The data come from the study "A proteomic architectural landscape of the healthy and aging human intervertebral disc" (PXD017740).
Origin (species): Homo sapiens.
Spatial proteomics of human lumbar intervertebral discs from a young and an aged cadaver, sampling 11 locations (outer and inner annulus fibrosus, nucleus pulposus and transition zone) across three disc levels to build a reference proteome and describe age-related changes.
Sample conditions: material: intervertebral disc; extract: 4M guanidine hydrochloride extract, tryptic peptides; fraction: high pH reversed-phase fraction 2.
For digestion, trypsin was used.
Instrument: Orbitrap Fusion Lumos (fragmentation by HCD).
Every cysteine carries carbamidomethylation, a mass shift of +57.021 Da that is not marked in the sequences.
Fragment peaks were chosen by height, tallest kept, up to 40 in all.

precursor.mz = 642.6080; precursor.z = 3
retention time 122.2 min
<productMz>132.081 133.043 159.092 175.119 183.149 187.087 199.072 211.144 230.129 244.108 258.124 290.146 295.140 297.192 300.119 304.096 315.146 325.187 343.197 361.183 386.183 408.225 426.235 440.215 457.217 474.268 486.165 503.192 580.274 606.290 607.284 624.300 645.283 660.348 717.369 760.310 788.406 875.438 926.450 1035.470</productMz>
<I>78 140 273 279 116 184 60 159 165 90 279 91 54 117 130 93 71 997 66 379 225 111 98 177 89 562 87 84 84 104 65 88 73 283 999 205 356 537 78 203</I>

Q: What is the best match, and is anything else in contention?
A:
1) AWQAGMDMCSAGWLADR (confidence 99%)

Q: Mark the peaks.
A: 133.043 -> imm. C(cam); 159.092 -> imm. W; 175.119 -> y1; 230.129 -> a2; 244.108 -> int GW; 258.124 -> b2; 290.146 -> y2; 304.096 -> int GMD; 315.146 -> int WQ; 361.183 -> y3; 386.183 -> b3; 457.217 -> b4; 474.268 -> y4; 645.283 -> b6; 660.348 -> y5; 717.369 -> y6; 760.310 -> b7; 788.406 -> y7; 875.438 -> y8; 1035.470 -> y9

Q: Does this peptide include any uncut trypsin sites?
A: Missed cleavages: none.

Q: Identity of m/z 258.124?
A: That peak, m/z 258.124, is b2: the first 2 residues (AW), charge 1+.